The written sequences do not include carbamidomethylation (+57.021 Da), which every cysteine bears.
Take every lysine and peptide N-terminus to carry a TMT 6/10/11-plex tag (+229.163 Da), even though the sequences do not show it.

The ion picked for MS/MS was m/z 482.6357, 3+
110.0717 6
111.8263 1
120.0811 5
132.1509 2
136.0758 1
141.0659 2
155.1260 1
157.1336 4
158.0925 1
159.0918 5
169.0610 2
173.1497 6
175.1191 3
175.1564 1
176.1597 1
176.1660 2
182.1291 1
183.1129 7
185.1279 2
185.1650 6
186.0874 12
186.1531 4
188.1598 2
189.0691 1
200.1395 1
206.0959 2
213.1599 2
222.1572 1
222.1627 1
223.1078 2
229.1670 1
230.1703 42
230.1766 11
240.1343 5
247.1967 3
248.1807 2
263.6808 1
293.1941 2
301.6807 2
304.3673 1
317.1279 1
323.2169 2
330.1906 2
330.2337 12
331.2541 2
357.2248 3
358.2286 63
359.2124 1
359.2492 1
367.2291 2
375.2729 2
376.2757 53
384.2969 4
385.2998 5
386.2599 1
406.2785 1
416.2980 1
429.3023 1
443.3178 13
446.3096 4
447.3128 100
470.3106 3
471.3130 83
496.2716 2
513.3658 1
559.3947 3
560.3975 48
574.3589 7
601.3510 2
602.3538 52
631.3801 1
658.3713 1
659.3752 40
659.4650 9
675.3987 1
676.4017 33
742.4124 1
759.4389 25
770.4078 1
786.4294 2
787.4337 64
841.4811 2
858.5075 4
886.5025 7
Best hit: QLMGQVLAK, 99%
PTMs: only the fixed ones | Formula: C59[13C]8H118N14[15N]2O16S | Precursor mass error: +0.8 ppm | Matched intensity: 80% | Source protein: Myb-binding protein 1A (MYBBP1A, Q9BQG0) | Protein positions: 1054-1062 | Precursor neutral mass: 1444.885 Da | Order taken from the database: none
Assignments:
| m/z | ion |
|---|---|
| 157.1336 | internal LA-CO |
| 158.0925 | internal GQ-CO |
| 185.1279 | internal LA |
| 185.1650 | internal VL-CO |
| 186.0874 | internal GQ |
| 189.0691 | internal MG |
| 213.1599 | internal VL |
| 230.1703 | cleaved tag |
| 317.1279 | internal MGQ |
| 330.2337 | y4++ |
| 358.2286 | b1 |
| 359.2492 | y1-NH3 |
| 376.2757 | y1 |
| 429.3023 | y2-H2O |
| 443.3178 | a2 |
| 447.3128 | y2 |
| 471.3130 | b2 |
| 560.3975 | y3 |
| 574.3589 | a3 |
| 602.3538 | b3 |
| 631.3801 | a4 |
| 659.3752 | b4 |
| 659.4650 | y4 |
| 759.4389 | a5 |
| 770.4078 | b5-NH3 |
| 787.4337 | b5 |
| 858.5075 | a6 |
| 886.5025 | b6 |

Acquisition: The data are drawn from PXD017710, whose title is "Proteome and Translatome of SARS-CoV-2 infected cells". The origin of the sample is Homo sapiens. Experimental condition: run type: fraction series; material: cells; fraction: 7. Proteins were digested with trypsin. Instrument: Q Exactive HF; fragmentation: HCD.